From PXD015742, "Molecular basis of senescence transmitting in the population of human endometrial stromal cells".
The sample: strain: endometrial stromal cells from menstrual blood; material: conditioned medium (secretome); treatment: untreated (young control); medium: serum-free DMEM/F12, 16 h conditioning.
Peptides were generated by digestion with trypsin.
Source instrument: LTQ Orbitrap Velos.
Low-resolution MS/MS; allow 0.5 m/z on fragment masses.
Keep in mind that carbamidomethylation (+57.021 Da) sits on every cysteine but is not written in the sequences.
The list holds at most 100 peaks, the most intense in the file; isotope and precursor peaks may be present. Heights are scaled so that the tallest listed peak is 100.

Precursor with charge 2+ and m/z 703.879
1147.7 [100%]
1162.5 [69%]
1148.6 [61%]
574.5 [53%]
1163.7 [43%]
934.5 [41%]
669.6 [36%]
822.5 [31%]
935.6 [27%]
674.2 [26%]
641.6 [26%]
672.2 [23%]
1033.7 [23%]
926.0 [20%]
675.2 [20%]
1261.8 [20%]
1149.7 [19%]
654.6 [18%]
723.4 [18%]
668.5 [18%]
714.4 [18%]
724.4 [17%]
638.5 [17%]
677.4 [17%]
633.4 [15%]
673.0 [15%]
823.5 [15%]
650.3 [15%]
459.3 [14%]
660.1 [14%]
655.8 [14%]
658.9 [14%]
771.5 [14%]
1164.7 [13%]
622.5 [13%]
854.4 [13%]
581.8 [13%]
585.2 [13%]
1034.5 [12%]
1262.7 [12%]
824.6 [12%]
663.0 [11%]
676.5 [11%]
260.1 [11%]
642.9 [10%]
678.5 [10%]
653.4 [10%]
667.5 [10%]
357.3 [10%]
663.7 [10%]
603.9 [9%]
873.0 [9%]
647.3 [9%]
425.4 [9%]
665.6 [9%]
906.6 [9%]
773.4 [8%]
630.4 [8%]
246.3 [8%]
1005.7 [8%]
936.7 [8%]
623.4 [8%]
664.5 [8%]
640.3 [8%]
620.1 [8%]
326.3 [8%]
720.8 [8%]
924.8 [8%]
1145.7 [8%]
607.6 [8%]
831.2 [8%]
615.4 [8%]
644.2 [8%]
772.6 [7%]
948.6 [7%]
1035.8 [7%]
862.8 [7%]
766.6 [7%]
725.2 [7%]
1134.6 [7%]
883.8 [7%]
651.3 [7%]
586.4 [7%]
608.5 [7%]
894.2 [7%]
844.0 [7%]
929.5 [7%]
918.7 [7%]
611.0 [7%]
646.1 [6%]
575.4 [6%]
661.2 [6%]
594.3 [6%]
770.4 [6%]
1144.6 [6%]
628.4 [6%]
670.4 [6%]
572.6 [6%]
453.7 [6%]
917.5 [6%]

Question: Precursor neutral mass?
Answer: The m/z less the proton mass (1.00728), all multiplied by 2, is 1405.743 Da.

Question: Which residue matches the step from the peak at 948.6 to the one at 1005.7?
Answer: The spacing of 57.1 matches glycine (G), whose residue mass is 57.0.

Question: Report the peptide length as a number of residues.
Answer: A total of 13 residues.

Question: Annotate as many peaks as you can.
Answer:
459.3	y5
622.5	y6
723.4	y7
822.5	y8
1147.7	y11
574.5	y11++
638.5	y12++
260.1	b2
357.3	b3
585.2	b5
948.6	b8
1005.7	b9
917.5	y9-H2O
667.5	b6-NH3
823.5	y8 iso1
1148.6	y11 iso1

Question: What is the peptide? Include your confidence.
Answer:
1) MKPDIVTYGAGVR	very strong

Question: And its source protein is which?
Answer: Membrane-bound transcription factor site-1 protease (MBTPS1, Q14703), residues 387 to 399.

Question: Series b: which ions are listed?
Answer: b2, b3, b5, b8 and b9.

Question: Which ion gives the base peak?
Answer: The peak at m/z 1147.7 is assigned to y11, which represents the last 11 residues (PDIVTYGAGVR), charge 1+.

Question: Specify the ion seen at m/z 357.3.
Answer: The signal at m/z 357.3 is annotated b3: the first 3 residues (MKP), charge 1+.